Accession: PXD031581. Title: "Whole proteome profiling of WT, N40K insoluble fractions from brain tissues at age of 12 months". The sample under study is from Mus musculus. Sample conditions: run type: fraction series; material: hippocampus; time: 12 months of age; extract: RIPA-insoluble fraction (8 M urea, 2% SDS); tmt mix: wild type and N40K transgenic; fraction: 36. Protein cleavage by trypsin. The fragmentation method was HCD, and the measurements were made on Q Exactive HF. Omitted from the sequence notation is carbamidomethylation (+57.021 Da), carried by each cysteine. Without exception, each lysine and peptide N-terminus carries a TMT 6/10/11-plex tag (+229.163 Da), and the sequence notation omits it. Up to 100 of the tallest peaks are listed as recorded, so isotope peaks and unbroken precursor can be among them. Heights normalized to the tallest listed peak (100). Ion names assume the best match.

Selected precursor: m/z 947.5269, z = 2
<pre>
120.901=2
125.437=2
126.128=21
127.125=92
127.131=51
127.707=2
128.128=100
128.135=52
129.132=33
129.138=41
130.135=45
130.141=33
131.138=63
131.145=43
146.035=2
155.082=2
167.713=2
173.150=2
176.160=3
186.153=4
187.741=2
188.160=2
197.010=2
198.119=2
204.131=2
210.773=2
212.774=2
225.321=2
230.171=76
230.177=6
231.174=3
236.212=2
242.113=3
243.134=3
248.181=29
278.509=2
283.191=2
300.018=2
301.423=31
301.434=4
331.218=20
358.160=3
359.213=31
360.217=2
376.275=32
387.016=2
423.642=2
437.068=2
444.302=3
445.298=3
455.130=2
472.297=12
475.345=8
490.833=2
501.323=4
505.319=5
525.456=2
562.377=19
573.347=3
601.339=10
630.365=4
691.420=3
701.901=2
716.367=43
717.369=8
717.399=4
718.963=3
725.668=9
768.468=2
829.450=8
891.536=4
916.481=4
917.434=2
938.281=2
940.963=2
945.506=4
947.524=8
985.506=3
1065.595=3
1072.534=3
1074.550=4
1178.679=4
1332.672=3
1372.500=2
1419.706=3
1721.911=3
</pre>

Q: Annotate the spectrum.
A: 126.128 reporter ion, 127.125 reporter ion, 127.131 reporter ion, 128.128 reporter ion, 128.135 reporter ion, 129.132 reporter ion, 129.138 reporter ion, 130.135 reporter ion, 130.141 reporter ion, 131.138 reporter ion, 131.145 reporter ion, 230.171 intact tag, 231.174 intact tag M+1, 243.134 internal-LE, 331.218 a1, 358.160 internal-LED, 359.213 b1, 360.217 b1 M+1, 376.275 y1, 444.302 a2, 472.297 b2, 475.345 y2, 562.377 y3, 573.347 a3, 601.339 b3, 691.420 y4, 716.367 b4, 717.369 b4 M+1, 829.450 b5, 891.536 y6, 916.481 b6, 947.524 parent 2+, 985.506 b7-H2O, 1065.595 y8, 1072.534 b8-H2O, 1178.679 y9, 1332.672 b10, 1419.706 b11

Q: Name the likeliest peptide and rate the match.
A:
#1 ELEDLSSSLESVK - 0.99

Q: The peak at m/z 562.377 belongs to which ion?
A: mz=562.377; ion=y3; description=the last 3 residues (SVK), charge 1+

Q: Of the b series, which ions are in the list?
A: b1, b2, b3, b4, b5, b6, b10 and b11.